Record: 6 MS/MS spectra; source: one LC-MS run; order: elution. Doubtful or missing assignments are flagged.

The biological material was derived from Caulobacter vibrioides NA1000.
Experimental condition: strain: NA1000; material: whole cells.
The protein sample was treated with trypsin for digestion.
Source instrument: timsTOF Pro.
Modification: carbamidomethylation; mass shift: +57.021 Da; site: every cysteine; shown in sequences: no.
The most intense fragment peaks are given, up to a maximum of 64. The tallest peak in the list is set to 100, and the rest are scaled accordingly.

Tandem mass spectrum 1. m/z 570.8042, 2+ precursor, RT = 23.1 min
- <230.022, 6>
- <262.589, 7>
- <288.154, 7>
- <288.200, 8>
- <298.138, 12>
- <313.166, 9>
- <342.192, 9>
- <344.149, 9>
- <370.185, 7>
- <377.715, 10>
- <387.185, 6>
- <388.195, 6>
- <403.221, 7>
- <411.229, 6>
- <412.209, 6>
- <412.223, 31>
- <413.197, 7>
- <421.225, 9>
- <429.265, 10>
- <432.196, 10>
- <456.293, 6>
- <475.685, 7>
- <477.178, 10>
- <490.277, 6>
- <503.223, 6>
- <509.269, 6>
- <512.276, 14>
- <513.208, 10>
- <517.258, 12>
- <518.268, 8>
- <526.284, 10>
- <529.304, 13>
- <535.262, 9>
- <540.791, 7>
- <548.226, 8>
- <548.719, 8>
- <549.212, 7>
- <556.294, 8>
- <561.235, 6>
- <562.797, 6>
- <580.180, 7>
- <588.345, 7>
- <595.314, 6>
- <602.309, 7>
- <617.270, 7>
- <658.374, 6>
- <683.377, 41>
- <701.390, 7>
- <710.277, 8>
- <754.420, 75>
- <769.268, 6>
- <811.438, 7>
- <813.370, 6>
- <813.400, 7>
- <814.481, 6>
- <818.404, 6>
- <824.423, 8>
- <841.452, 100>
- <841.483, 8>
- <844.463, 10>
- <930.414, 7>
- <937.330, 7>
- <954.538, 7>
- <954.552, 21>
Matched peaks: 841.452: y9 | 754.420: y8 | 683.377: y7 | 412.223: y9-H2O++ | 512.276: y5-NH3 | 529.304: y5 | 526.284: y11-H2O++ | 377.715: y8++ | 342.192: y7++ | 421.225: y9++ | 824.423: y9-NH3 | 954.538: y10 | 411.229: y4-NH3 | 595.314: y6-NH3 | 387.185: b4
Assignment: ADISAAT(-18.01)TGPVR [35%]
Observed mass: 1139.594 Da

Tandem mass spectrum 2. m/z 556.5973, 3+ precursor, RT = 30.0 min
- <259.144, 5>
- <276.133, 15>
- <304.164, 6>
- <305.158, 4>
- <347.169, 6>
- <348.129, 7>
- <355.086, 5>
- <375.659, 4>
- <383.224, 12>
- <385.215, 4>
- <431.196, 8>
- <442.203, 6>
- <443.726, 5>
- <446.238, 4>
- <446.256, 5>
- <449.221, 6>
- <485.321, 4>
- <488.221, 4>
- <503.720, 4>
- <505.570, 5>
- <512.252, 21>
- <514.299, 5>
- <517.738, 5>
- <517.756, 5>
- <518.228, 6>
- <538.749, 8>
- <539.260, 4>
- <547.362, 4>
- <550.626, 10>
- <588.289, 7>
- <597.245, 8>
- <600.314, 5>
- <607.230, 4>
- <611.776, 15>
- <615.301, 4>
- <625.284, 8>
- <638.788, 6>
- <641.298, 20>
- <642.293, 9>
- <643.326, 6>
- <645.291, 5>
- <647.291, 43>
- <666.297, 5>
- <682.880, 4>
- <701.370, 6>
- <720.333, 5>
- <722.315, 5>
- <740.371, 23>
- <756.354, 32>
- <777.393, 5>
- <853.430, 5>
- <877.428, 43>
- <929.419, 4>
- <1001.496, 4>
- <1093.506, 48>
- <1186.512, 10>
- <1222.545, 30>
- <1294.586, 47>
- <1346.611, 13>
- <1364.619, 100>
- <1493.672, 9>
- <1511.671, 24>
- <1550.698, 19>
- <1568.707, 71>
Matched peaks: 1364.619: y12 | 1568.707: y14 | 1093.506: y9 | 877.428: y7 | 647.291: y11++ | 756.354: y13++ | 1222.545: y10 | 1511.671: y13 | 740.371: y6 | 512.252: y4 | 641.298: y5 | 1550.698: y14-H2O | 276.133: internal GFA | 611.776: y10++ | 1346.611: y12-H2O | 1493.672: b14 | 538.749: y9-NH3++ | 638.788: y11-NH3++ | 347.169: internal GFAA | 304.164: b3 | 446.238: b5 | 488.221: y8-NH3++
Assignment: VGFAAETDHVEEHAR [99%]
Modifications: none
Calculated mass: 1666.7699 Da
Mass error: +0.1 ppm
Protein: Coenzyme A biosynthesis bifunctional protein CoaBC (coaBC, A0A0H3CEG5)
Observed mass: 1666.770 Da
Cleavage: one end was not made by the enzyme
Order not shown by the fragments: T7-D8, E12-A14

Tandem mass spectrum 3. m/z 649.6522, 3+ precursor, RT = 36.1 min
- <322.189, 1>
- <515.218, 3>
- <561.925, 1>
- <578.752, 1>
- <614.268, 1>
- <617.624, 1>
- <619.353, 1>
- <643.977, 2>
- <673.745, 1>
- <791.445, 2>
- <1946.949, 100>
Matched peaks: 1946.949: p | 515.218: b5 | 791.445: y6 | 643.977: p-NH3+++ | 578.752: b11++ | 614.268: b12++
Assignment: GGREDGDRPTDAFVWIR [60%]
Observed mass: 1945.935 Da

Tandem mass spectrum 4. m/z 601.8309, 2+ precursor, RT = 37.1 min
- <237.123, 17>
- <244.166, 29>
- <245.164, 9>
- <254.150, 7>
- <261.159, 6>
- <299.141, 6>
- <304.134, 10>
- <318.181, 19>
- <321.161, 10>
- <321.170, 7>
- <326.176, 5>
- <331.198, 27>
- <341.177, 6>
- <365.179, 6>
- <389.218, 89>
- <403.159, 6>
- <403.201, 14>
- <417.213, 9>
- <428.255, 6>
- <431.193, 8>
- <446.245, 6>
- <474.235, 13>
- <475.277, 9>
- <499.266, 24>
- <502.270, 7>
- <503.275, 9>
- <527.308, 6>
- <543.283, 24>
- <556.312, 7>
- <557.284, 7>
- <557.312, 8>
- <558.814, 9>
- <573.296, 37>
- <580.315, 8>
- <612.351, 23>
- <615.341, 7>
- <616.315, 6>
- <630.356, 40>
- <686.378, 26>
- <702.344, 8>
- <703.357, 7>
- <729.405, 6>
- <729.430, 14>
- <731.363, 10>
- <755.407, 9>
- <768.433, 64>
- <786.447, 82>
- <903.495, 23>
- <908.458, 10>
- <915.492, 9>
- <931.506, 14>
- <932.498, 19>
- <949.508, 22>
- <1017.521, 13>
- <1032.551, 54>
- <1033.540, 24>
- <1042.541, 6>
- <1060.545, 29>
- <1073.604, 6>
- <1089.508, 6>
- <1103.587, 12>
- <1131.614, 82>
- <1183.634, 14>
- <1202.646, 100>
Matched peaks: 389.218: a4 | 786.447: y7 | 1131.614: y10 | 768.433: y7-H2O | 1032.551: y9 | 630.356: y5 | 573.296: b6 | 244.166: y2 | 331.198: y3 | 686.378: b7 | 499.266: y4-H2O | 612.351: y5-H2O | 949.508: y8 | 932.498: y8-NH3 | 729.430: y6 | 931.506: y8-H2O | 474.235: b5 | 417.213: b4 | 557.312: y10-H2O++ | 254.150: b3
Assignment: AVT(-18.01)YGVIWSPK [90%]
Modifications: dehydration on T3
Calculated mass: 1201.6495 Da
Mass error: -1.9 ppm
Protein: TonB-dependent outer membrane receptor (CCNA_01155, A0A0H3C8S1)
Observed mass: 1201.647 Da
Order not shown by the fragments: P10-K11

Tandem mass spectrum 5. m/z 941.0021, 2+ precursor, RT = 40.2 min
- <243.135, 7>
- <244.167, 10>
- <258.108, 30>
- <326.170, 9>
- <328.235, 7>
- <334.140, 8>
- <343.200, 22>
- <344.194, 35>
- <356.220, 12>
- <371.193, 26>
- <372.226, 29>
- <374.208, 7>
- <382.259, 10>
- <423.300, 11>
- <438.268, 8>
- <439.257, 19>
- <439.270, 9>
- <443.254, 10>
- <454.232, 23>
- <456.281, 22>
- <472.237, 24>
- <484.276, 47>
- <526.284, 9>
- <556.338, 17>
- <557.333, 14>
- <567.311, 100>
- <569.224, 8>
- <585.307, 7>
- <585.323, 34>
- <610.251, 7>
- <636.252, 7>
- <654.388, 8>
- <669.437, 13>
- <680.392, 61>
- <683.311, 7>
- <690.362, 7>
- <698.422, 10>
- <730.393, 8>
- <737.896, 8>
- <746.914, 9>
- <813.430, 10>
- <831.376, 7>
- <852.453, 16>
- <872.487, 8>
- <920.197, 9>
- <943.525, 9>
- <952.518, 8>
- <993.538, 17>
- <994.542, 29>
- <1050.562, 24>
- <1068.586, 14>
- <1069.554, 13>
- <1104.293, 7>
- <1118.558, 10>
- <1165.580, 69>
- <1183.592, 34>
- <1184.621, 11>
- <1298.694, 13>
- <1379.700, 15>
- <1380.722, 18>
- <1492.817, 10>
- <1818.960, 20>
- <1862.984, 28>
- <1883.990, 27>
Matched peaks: 567.311: b6-H2O | 1165.580: y13-H2O | 680.392: b7-H2O | 484.276: b5 | 1183.592: y13 | 585.323: b6 | 258.108: b3 | 372.226: y4 | 371.193: b4 | 1050.562: y12-H2O | 456.281: a5 | 1380.722: y15-NH3 | 993.538: y11-H2O | 556.338: y6 | 852.453: b9-H2O | 1379.700: y15-H2O | 1068.586: y12 | 669.437: y7 | 356.220: internal EII | 244.167: y2 | 443.254: y5 | 698.422: b7 | 813.430: b8 | 1492.817: y16-H2O | 526.284: y12-NH3++ | 746.914: y16-H2O++ | 243.135: internal EI | 690.362: y15-H2O++
Assignment: AGEIITIDGST(-18.01)GDILAGAPK [40%]; else AGEIITIDGS(-18.01)TGDILAGAPK [30%]; else AGEIITIDGSTGD(-18.01)ILAGAPK [15%]
Protein: Pyruvate, phosphate dikinase (CCNA_01538, A0A0H3C7L8)
Observed mass: 1879.990 Da

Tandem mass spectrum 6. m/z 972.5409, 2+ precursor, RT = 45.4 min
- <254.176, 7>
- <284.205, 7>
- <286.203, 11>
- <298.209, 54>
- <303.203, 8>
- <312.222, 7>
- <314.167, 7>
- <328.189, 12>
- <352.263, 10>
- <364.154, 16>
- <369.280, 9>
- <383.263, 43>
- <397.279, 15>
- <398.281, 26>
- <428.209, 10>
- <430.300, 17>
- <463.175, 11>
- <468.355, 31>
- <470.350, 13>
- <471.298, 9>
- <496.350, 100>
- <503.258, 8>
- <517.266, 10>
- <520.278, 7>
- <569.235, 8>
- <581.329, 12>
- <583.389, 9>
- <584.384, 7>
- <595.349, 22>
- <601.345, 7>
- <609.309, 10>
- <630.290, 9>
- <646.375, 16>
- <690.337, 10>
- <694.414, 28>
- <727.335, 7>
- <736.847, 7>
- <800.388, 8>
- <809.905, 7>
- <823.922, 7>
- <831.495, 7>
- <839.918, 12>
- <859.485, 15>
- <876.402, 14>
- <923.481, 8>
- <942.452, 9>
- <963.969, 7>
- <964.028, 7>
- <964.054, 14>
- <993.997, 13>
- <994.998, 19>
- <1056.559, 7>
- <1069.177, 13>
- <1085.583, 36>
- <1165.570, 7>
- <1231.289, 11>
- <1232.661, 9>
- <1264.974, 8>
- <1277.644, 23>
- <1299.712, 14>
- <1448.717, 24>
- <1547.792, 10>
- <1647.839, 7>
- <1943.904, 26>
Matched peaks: 496.350: b5 | 298.209: b3 | 383.263: internal AIVV | 1085.583: y10 | 468.355: a5 | 694.414: b7-H2O | 1448.717: y13 | 430.300: y4 | 646.375: y6 | 859.485: b8 | 397.279: b4 | 1547.792: y14 | 583.389: b6 | 1232.661: y11 | 823.922: y15++ | 831.495: a8 | 964.028: p-NH3++
Assignment: IAIVVSQ(+0.98)FNPEVTDGLLK [85%]
Modifications: deamidation on Q7
Calculated mass: 1943.0615 Da
Mass error: +2.9 ppm
Protein: 6,7-dimethyl-8-ribityllumazine synthase 1 (ribH1, Q9A9S4)
Observed mass: 1943.067 Da
Order not shown by the fragments: I1-I3, N9-V12, T13-D14, G15-K18